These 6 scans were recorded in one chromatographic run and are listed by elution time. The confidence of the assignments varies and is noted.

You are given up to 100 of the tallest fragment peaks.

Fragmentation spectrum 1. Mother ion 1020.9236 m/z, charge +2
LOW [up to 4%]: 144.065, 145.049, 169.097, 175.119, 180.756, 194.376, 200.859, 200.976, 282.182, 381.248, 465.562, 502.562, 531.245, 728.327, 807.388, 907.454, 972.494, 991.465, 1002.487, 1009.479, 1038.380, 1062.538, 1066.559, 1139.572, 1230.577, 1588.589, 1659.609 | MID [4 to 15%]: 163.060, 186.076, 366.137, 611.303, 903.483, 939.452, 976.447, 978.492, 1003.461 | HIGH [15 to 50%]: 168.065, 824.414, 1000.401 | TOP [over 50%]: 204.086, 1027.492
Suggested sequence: APLVASDSSSSGGSDSEDDEK picked at isotope +1
Est. probability: 60%
Next best: anything else, probability 40%
Matched peaks:
381.248 b(4)
1659.609 y(17)
1588.589 y(16)
282.182 b(3)
169.097 b(2)
1038.380 y(10)
1002.487 b(11)

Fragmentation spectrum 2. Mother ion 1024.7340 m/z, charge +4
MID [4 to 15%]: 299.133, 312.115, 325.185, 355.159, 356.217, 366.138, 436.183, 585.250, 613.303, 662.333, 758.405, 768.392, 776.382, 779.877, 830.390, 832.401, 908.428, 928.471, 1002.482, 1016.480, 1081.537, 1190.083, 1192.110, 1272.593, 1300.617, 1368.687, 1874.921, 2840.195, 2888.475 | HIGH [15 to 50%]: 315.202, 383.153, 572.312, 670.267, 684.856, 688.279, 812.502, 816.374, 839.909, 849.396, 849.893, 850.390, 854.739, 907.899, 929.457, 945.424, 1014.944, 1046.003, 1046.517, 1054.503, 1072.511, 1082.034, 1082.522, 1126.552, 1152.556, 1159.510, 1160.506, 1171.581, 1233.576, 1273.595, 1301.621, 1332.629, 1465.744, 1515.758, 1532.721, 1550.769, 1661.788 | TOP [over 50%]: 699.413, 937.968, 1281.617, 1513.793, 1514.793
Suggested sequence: IELPNSTSTEVEMTPSSEASEPVQNGNLSHNIEAADAPK picked at isotope +2
Est. probability: 90%
Species: Mus musculus
Matched peaks:
1281.617 y(25) 2+
937.968 y(18) 2+
929.457 y(18)-NH3 2+
315.202 y(3)
1082.034 y(21) 2+ isotope
1072.511 b(10)
1171.581 b(11)
854.739 y(25) 3+
1046.003 y(20) 2+
839.909 y(16) 2+
1054.503 b(10)-H2O
1301.621 b(12) isotope
1661.788 y(16)-NH3
1152.556 y(11)
572.312 y(6)
1550.769 y(15)
1532.721 b(14)
1002.482 y(19) 2+
1300.617 b(12)
1874.921 y(18)
1272.593 y(25)-H2O 2+
299.133 internal-PNS
355.159 internal-ADAP
1081.537 y(21) 2+
928.471 y(9)
325.185 internal-LPN
356.217 b(3)

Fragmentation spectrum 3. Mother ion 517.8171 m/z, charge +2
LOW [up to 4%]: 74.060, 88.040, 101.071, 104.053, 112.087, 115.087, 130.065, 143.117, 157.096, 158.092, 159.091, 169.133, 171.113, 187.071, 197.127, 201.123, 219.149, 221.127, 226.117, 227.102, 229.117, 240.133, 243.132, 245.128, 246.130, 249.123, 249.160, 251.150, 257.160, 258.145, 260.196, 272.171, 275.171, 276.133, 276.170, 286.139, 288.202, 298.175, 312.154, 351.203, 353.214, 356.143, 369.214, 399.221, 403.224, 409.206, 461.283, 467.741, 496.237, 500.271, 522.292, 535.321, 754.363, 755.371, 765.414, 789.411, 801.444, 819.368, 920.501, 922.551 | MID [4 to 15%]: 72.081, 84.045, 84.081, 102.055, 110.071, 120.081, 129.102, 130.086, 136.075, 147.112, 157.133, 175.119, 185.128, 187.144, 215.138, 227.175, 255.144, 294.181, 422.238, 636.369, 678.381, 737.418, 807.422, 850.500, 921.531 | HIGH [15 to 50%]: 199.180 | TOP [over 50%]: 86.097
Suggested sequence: IALTTIFQK
Est. probability: 99%
Precursor error: +2.4 ppm
Species: Mus musculus
Termini: one end was not made by the enzyme
Matched peaks:
86.097 imm L/I
120.081 imm F
185.128 b(2)
157.133 a(2)
129.102 y(1)-H2O
147.112 y(1)
187.144 internal-LT-CO
737.418 y(6)
84.081 imm K-NH3
850.500 y(7)
921.531 y(8)
422.238 y(3)
84.045 imm Q-NH3
130.086 y(1)-NH3
215.138 internal-LT
636.369 y(5)
101.071 imm Q
258.145 y(2)-NH3
74.060 imm T
275.171 y(2)
197.127 internal-LT-H2O
276.133 internal-FQ
535.321 y(4)
257.160 y(2)-H2O
369.214 y(6) 2+

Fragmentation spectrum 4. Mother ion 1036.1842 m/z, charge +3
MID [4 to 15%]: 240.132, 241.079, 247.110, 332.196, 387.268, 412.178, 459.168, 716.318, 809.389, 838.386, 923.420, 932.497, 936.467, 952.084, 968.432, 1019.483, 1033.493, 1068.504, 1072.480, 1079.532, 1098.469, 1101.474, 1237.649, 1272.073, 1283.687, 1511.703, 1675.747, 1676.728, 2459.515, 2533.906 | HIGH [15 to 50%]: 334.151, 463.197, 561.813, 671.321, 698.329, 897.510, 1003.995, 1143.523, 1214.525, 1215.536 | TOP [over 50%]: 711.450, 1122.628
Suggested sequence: EEEAVLVGGEWSPSLDGLDPQADPQVLVR picked at isotope +1
Est. probability: 90%
Species: Mus musculus
Matched peaks:
711.450 y(6)
1122.628 y(10)
671.321 b(6)
561.813 y(10) 2+
897.510 y(8)
1237.649 y(11)
387.268 y(3)
459.168 b(4)
412.178 internal-DPQA
241.079 b(2)-H2O
809.389 b(8)-H2O

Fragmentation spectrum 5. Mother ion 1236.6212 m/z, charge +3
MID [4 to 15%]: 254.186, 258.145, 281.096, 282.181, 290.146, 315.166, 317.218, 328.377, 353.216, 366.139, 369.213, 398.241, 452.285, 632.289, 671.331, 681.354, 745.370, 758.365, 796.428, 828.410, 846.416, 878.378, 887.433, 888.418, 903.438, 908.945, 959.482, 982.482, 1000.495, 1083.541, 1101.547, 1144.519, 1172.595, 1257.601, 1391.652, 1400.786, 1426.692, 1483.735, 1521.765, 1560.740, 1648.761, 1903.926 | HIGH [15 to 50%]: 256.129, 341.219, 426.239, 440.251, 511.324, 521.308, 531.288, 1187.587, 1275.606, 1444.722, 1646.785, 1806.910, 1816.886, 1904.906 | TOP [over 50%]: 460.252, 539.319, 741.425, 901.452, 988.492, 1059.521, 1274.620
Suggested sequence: AVSPAIPSAPLYEEITYSGISDGLSQASC[Carbamidomethyl]PLAGLDR picked at isotope +2
Est. probability: 90%
Species: Mus musculus
Matched peaks:
741.425 y(7)
1274.620 y(12)
539.319 b(6)
1059.521 y(10)
988.492 y(9)
460.252 y(4)
901.452 y(8)
1646.785 y(16)
426.239 b(5)
531.288 y(5)
1187.587 y(11)
1444.722 y(14)
256.129 internal-SPA
511.324 a(6)
521.308 b(6)-H2O
1816.886 y(18)
282.181 internal-PAI
369.213 internal-SPAI
290.146 y(2)
258.145 b(3)
1903.926 y(19)
632.289 internal-PLYEE
1257.601 y(12)-NH3
398.241 a(5)
452.285 internal-PLAGL
908.945 y(18) 2+

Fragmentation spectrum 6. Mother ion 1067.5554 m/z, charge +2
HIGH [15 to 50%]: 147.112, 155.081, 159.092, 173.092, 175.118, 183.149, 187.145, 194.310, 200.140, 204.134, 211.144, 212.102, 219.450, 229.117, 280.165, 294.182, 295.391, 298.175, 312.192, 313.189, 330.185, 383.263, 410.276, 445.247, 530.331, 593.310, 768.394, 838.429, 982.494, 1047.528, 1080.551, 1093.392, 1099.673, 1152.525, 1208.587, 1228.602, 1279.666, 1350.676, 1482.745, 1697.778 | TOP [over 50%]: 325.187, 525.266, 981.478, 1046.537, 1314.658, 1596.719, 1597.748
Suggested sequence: IPTVFLM[Oxidation]SFLEALETGYGK picked at isotope +2
Est. probability: 90%
Species: Mus musculus
Matched peaks:
1314.658 y(12)
525.266 y(5)
838.429 y(8)
312.192 b(3)
147.112 y(1)
211.144 b(2)
1080.551 y(10)
445.247 internal-PTVF
183.149 a(2)
280.165 internal-PTV-H2O
204.134 y(2)
294.182 b(3)-H2O
298.175 internal-PTV

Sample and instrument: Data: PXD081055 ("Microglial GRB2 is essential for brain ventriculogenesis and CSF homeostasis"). The analysed material came from Mus musculus. Recorded for this sample: material: whole brain; genotype: wild type (Grb2 fl/fl control). The sample was digested using trypsin. For these measurements the instrument was Q Exactive Plus and fragmentation was done by HCD.